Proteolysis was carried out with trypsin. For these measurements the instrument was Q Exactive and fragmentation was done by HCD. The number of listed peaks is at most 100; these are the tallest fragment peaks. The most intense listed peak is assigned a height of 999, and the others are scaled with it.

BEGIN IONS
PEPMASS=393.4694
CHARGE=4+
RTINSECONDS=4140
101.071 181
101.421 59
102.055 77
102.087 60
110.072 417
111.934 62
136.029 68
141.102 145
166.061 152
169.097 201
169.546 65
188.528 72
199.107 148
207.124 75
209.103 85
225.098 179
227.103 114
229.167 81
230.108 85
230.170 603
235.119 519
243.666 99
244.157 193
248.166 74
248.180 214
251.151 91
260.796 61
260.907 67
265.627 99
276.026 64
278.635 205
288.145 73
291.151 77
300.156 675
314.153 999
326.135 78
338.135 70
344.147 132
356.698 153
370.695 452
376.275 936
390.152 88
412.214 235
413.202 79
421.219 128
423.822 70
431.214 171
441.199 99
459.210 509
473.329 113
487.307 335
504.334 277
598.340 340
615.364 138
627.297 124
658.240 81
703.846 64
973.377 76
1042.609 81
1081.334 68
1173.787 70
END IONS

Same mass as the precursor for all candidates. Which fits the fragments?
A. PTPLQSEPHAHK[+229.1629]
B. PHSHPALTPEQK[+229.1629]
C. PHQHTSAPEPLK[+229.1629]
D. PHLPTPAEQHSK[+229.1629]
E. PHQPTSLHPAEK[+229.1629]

PHSHPALTPEQK[+229.1629] (B).

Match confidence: 0.99
Explained peaks: 314.153 b6 2+, 376.275 y1, 230.170 intact tag, 235.119 b2, 459.210 b4, 370.695 b7 2+, 110.072 immonium H, 487.307 y2-NH3, 504.334 y2, 412.214 b8-H2O 2+, 278.635 b5 2+, 169.097 int. PA, 244.157 y2-NH3 2+, 101.071 immonium Q, 225.098 int. HS, 431.214 a4, 199.107 int. TP, 141.102 int. PA-CO, 615.364 y3-H2O, 421.219 b8 2+, 627.297 b6, 227.103 int. PE, 441.199 b4-H2O, 230.108 b4 2+, 102.055 immonium E, 207.124 a2